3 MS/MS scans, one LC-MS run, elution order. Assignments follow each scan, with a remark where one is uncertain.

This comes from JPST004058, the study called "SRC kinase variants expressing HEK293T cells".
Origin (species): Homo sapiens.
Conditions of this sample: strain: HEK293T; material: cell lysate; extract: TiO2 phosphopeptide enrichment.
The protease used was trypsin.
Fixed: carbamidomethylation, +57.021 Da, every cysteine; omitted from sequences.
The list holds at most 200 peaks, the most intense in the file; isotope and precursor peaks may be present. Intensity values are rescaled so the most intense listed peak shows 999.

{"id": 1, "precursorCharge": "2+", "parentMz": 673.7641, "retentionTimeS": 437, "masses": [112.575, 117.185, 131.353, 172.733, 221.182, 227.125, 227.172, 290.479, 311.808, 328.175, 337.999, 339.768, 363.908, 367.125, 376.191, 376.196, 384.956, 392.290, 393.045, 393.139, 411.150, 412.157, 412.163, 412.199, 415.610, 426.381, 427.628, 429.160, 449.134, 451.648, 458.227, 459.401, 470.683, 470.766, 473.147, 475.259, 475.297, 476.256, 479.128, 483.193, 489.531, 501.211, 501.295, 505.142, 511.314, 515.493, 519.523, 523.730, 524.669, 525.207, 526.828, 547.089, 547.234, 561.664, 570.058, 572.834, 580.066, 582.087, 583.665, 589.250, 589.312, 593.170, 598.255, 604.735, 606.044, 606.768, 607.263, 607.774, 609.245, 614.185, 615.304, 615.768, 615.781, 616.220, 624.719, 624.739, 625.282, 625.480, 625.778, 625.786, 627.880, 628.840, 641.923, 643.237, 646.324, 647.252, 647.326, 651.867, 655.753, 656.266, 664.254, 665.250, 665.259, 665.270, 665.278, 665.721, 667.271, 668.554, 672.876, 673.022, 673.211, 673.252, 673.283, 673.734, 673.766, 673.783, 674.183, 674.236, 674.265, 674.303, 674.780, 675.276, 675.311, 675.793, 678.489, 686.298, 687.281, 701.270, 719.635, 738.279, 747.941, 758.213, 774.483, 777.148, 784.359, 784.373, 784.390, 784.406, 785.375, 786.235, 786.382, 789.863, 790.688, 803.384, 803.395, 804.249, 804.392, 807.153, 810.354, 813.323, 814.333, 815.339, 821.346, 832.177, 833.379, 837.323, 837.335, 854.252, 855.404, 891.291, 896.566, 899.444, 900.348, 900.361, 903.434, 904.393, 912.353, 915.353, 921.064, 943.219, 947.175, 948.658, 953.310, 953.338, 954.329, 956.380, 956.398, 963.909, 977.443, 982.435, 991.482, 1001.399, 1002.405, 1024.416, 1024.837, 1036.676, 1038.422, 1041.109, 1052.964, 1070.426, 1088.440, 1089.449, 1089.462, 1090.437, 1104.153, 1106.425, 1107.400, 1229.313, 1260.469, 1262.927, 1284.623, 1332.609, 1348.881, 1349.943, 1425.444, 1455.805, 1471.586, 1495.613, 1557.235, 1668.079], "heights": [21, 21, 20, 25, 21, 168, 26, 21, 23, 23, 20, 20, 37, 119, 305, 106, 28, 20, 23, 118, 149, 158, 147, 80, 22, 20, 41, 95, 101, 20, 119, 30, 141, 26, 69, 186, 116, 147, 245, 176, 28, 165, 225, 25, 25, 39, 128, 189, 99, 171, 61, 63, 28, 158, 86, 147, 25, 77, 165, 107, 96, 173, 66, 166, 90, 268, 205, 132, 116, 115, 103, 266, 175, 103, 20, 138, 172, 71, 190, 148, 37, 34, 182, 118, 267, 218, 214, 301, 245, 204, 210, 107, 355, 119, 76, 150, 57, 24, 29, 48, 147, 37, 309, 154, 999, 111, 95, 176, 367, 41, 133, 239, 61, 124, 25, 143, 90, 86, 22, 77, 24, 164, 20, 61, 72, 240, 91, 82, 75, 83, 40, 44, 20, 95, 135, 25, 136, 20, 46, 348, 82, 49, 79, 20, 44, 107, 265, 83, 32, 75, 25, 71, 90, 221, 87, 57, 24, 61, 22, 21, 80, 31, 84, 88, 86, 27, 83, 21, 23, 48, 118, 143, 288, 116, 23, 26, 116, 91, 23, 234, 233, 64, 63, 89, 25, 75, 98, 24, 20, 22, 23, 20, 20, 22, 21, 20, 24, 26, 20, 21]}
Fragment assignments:
y3 +SNR	376.196
y4 +V	475.259
y5 +N	589.312
y6 +G	646.324
y7 +S[Phospho]	813.323
y8 +S	900.361
y9 +T	1001.399
y9(2+)	501.211
y10 +S	1088.440
y11(2+) +E	609.245
b7	758.213
y4-NH3	458.227
y9-H3PO4	903.434
y10-H2O	1070.426
b4-H2O	429.160
b8-H2O	854.252
b9-H2O	953.338
b9-NH3	954.329
precursor-NH3(2+)	665.259
precursor(2+)	673.766
y6 isotope	647.326
y7 isotope	814.333
y7 2nd isotope	815.339
y10 isotope	1089.449
Call: EESTSS[Phospho]GNVSNR
How sure: 0.85
Also possible: EESTS[Phospho]SGNVSNR [0.10]
Positional isomers that this scan does not fully resolve.
Calculated mass: 1345.5147 Da; Precursor error: -0.8 ppm; Source protein: Transcription elongation factor A protein 1 (TCEA1, P23193)

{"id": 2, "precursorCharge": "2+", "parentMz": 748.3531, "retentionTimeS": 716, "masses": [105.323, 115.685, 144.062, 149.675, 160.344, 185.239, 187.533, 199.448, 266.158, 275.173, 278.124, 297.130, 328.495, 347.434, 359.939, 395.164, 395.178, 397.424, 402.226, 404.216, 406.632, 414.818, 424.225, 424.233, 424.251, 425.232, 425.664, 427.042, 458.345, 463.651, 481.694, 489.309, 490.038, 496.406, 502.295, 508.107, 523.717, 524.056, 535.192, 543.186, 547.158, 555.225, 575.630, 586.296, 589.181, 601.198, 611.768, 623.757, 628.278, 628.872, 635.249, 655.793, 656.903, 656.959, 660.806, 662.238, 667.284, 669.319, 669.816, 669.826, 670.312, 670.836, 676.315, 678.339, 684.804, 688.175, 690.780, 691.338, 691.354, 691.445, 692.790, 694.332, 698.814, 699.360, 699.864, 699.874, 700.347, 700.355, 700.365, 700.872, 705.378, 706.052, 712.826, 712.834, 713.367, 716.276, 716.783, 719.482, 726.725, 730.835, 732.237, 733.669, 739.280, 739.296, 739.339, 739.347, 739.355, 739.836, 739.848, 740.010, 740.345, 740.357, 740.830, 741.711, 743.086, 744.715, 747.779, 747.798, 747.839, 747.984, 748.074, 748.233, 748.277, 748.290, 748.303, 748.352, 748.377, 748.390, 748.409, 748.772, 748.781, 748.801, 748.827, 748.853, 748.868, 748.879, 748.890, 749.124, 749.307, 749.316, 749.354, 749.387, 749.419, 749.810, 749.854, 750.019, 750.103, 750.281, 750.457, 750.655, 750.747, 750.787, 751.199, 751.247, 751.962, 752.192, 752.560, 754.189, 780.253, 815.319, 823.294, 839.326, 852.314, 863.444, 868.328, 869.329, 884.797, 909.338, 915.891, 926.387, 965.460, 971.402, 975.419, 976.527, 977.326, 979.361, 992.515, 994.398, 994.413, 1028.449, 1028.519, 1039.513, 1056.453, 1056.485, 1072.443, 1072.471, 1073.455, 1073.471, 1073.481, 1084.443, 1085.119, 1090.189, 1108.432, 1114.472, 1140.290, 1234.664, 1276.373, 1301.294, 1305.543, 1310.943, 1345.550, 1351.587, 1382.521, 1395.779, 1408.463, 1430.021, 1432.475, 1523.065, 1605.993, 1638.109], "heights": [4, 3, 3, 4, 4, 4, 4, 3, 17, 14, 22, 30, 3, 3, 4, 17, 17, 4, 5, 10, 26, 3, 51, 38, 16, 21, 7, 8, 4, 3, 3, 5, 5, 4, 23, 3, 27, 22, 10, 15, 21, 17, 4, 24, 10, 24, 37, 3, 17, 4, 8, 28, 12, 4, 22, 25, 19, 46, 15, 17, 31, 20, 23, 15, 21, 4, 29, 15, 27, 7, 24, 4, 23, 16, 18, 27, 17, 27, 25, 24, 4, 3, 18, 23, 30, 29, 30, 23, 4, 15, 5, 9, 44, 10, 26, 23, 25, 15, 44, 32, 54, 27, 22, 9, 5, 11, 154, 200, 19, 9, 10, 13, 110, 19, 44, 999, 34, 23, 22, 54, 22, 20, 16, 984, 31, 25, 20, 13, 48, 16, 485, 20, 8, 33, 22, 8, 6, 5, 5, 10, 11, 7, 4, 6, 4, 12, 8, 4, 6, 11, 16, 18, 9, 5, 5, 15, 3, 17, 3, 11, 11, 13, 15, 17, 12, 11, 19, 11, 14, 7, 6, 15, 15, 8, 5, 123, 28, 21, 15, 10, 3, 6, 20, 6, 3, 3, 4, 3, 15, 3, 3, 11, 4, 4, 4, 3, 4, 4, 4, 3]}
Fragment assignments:
y2 +QK	275.173
y4 +NL	502.295
y7 +TY[Phospho]E	975.419
y8 +P	1072.471
y10(2+) +HK	669.319
y11(2+) +S	712.834
b4	424.233
b8	994.398
b9 +N	1108.432
y10-NH3(2+)	660.806
b3-H2O	278.124
precursor-H3PO4(2+)	699.360
precursor-H2O(2+)	739.347
precursor-NH3(2+)	739.848
precursor(2+)	748.352
b4 isotope	425.232
y10(2+) isotope	669.816
y10(2+) isotope	669.826
precursor-H3PO4(2+) isotope	699.864
precursor-NH3(2+) isotope	740.345
y8 isotope	1073.471
y8 isotope	1073.481
Call: ASHKPTY[Phospho]ENLQK
How sure: 0.98
Also possible: none in contention
Calculated mass: 1494.6868 Da; Precursor error: +3.2 ppm; Source protein: ADP-ribose glycohydrolase OARD1 (OARD1, Q9Y530)

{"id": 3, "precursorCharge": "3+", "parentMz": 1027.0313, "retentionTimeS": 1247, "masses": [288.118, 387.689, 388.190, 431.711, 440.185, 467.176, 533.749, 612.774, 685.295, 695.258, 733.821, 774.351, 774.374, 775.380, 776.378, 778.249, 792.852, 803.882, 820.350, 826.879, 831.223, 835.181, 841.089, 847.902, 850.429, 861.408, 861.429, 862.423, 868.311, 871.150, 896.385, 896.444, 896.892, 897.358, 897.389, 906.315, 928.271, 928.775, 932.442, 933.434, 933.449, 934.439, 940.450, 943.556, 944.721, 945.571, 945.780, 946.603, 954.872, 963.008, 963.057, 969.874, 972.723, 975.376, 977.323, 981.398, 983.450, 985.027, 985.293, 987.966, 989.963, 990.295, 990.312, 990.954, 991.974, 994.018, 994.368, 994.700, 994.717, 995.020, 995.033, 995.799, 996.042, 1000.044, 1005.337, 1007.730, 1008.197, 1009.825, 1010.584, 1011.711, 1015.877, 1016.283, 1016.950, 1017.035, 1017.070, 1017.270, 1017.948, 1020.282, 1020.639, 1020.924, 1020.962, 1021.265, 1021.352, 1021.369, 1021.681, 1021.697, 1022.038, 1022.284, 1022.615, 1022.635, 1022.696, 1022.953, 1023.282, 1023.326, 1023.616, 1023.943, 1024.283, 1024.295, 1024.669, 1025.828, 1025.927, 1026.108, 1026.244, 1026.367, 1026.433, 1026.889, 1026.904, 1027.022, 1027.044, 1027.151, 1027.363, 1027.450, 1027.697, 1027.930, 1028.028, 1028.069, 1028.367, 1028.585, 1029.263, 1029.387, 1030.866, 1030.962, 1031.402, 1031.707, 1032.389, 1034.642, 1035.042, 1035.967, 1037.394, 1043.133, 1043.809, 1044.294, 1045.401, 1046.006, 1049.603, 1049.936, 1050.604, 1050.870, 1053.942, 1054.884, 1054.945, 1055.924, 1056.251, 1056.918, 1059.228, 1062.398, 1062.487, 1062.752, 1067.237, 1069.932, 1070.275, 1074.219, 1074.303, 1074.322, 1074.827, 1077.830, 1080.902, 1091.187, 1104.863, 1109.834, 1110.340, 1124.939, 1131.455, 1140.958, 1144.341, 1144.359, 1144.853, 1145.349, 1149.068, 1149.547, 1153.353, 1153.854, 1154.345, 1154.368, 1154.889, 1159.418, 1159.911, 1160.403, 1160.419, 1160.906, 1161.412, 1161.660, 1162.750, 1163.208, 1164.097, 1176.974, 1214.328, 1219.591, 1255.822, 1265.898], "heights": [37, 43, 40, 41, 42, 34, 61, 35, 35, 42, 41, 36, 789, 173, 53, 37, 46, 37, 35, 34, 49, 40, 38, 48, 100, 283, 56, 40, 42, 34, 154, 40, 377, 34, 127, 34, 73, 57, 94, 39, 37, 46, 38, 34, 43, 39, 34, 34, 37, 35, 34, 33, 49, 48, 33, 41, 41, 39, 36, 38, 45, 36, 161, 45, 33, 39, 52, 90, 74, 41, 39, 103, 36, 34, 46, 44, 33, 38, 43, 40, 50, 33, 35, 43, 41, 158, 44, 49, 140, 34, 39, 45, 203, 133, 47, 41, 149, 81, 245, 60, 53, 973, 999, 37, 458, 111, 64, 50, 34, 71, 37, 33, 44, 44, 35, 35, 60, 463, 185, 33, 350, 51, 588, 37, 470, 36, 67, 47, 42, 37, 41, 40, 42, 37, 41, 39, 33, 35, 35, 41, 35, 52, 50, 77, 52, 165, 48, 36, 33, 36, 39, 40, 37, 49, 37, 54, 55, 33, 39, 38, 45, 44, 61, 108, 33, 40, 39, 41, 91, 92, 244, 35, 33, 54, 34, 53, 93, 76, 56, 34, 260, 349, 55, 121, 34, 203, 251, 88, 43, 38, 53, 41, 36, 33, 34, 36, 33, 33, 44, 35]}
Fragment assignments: no ion series assigned
Call: none found